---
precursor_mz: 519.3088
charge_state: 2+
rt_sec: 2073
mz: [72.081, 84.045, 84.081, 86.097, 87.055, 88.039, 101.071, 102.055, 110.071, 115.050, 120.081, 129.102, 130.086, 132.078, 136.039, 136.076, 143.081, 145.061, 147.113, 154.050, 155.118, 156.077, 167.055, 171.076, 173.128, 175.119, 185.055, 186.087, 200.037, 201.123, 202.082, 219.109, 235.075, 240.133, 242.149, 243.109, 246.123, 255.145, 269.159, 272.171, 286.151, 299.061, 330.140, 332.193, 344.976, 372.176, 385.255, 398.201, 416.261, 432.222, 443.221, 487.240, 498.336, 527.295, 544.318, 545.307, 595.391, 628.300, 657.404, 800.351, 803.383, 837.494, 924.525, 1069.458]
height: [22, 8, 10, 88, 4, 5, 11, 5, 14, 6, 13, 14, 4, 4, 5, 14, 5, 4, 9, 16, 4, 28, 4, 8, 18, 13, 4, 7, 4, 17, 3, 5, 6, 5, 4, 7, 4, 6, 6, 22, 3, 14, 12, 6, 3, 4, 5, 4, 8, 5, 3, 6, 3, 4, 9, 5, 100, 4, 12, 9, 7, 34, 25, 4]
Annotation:
* 84.045 = imm Q-17
* 86.097 = imm L/I
* 87.055 = internal GG-28
* 101.071 = imm Q
* 115.050 = internal GG
* 145.061 = internal SG
* 173.128 = a2
* 175.119 = y1
* 186.087 = internal GQ
* 201.123 = b2
* 202.082 = internal SGG
* 240.133 = b3-18
* 243.109 = internal GGQ
* 255.145 = y2-17
* 272.171 = y2
* 330.140 = internal SGGQ
* 385.255 = y3
* 443.221 = b5
* 498.336 = y4
* 595.391 = y5
* 837.494 = y8
* 924.525 = y9
Putative peptide: LSGGQPLLPR (confidence 99%)
Modifications: none; Theoretical neutral mass: 1036.6029 Da; Error: +0.1 ppm; Matched intensity: 55%; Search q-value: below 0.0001; Protein: alpha-glucosidase (SMACR_08406, A0A8S8ZKS2); Position in protein: 631-640

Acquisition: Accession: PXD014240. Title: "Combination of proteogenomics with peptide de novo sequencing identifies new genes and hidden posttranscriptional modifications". Species: Sordaria macrospora. Experimental condition: strain: R19027 (wild type); genotype: wild type; genome: PRJNA391581; material: mycelium; time: 7 days; medium: BMM liquid medium; method: trypsin digestion, pH 8. Digestion of the proteins employed trypsin.